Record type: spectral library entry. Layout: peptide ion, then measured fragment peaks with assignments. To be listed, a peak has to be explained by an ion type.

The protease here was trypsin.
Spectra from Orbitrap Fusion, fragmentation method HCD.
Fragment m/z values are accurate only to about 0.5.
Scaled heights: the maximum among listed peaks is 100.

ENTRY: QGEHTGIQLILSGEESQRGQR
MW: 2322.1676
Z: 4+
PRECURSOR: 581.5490
                  m/z  Relative intensity %            Annotation
=================================================================
                157.1                    12               y_1-H2O
                286.3                    10               y_2-NH3
                366.4                     6                 y_6++
                426.3                    37                 b_8++
                482.9                    21                 b_9++
                523.9                    32                 y_9++
                567.3                    74                y_10++
                615.0                    11            y_11-H2O++
                623.8                   100                y_11++
                680.5                    63                y_12++
                706.3                    14               b_7-NH3
                723.3                    13                   b_7
                724.3                     7           b_7 isotope
                736.8                    22                y_13++
                801.1                    16                y_14++
                834.4                    14               b_8-NH3
                840.2                    11                b_16++
                851.3                    16                   b_8
                936.4                     9         y_17++ or a_9
                947.4                    12               b_9-NH3
                964.3                    26                   b_9
                965.4                    12           b_9 isotope
               1029.5                     2               y_9-NH3
               1077.5                     3                  b_10
               1116.4                     4              y_10-NH3
               1117.4                     1      y_10-NH3 isotope
Probability: 99%

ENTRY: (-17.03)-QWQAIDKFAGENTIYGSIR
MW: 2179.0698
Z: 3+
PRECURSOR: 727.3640
                  m/z  Relative intensity %            Annotation
=================================================================
                175.0                    19                   y_1
                270.1                     8        y_2-H2O or a_2
                298.0                    18                   b_2
                375.2                     6                   y_3
                426.1                    57                   b_3
                432.2                    34                   y_4
                433.2                     7           y_4 isotope
                497.2                    40                   b_4
                498.1                    10           b_4 isotope
                595.3                   100                   y_5
                596.2                    24           y_5 isotope
                610.3                    10                   b_5
                611.2                     5           b_5 isotope
                708.3                    35                   y_6
                709.3                    12           y_6 isotope
                785.9                    15                y_14++
                809.4                    17                   y_7
                842.3                     6                y_15++
                853.3                     9                   b_7
                878.1                     9                y_16++
                905.4                     5               y_8-H2O
                923.4                    14                   y_8
                924.4                     6           y_8 isotope
               1000.4                    10                   b_8
               1001.5                     6           b_8 isotope
               1071.5                    11                   b_9
               1092.4                     7              y_10-NH3
               1109.5                    11                  y_10
               1180.5                     8                  y_11
               1257.5                     5                  b_11
               1327.6                     6                  y_12
               1454.6                     4              b_13-H2O
Probability: 99%

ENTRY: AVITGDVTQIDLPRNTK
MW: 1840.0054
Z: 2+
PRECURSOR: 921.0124
                  m/z  Relative intensity %            Annotation
=================================================================
                129.1                    73               y_1-H2O
                143.1                    40                   a_2
                147.1                    39                   y_1
                171.1                    52                   b_2
                284.2                    49                   b_3
                385.2                    27                   b_4
                557.3                    47                   b_6
                615.3                    80                   y_5
                616.3                    35           y_5 isotope
                656.2                    34                   b_7
                728.4                   100                   y_6
                757.3                    35                   b_8
                779.4                    57                y_14++
                836.0                    34                y_15++
                843.5                    63                   y_7
                876.6                    38            y_16-H2O++
                885.4                    59                   b_9
                956.4                    50                   y_8
               1084.5                    37                   y_9
               1185.6                    86                  y_10
               1186.6                    43          y_10 isotope
               1284.7                    35                  y_11
               1285.7                    26          y_11 isotope
               1456.7                    50                  y_13
               1557.8                    53                  y_14
               1558.7                    39          y_14 isotope
Probability: 99%

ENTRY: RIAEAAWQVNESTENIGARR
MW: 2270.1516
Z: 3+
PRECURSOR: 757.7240
                  m/z  Relative intensity %            Annotation
=================================================================
                129.1                    14                   a_1
                159.1                    11                 imm W
                175.1                    16                   y_1
                343.8                    16                 y_6++
                458.7                     5                 y_8++
                470.2                     8                   b_4
                502.3                    13                 y_9++
                541.1                    10                   b_5
                612.3                    12                   b_6
                752.0                   100      precursor-H2O+++
                841.7                    47            b_15-H2O++
                899.4                    10               y_8-NH3
               1001.7                    11                y_18++
               1049.1                    13  b_19++ or y_19-H2O++
               1058.1                    23                y_19++
               1229.6                     6              y_11-NH3
Probability: 99%